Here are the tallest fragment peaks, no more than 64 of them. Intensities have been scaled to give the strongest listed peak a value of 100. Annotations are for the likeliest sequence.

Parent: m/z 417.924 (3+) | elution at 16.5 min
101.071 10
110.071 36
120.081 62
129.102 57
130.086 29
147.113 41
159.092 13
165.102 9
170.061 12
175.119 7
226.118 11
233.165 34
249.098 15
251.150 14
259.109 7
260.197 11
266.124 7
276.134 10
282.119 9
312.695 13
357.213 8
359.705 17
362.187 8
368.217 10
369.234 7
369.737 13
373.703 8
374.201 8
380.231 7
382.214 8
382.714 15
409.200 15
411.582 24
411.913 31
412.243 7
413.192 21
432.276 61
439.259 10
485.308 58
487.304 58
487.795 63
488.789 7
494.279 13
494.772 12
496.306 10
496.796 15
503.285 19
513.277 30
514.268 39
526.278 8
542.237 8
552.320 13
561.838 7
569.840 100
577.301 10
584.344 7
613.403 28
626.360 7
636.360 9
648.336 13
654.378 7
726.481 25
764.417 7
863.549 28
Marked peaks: {"147.113": "y1 +K", "260.197": "y2 +L", "485.308": "y4 +PQ", "613.403": "y5 +K", "726.481": "y6 +L", "863.549": "y7 +H", "432.276": "y7²⁺", "496.306": "y8²⁺ +Q", "569.840": "y9²⁺ +F", "380.231": "y9³⁺", "526.278": "b4", "129.102": "y1-H2O", "130.086": "y1-NH3", "487.795": "y8-NH3²⁺", "233.165": "a2", "226.118": "int. PQ", "251.150": "int. HL", "266.124": "int. QH", "276.134": "int. FQ", "413.192": "int. FQH", "101.071": "imm Q", "110.071": "imm H", "120.081": "imm F"}
Rank 1: LFQHLKPQLK, 99%
Modifications: none | Monoisotopic mass: 1250.7499 Da | Intensity explained: 57% | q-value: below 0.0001 | From protein: Acyltransferase 3 (Amuc_2098, B2UPM9) | Observed mass: 1250.750 Da | Residues the ladder does not order: P7-Q8

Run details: The origin of the sample is Akkermansia muciniphila ATCC BAA-835. The sample: strain: MucT (ATCC BAA-835); material: cells; medium: basal medium; treatment: vehicle control; time: 21 h. Proteolysis: trypsin. Spectra were recorded on Orbitrap Exploris 480 using HCD fragmentation.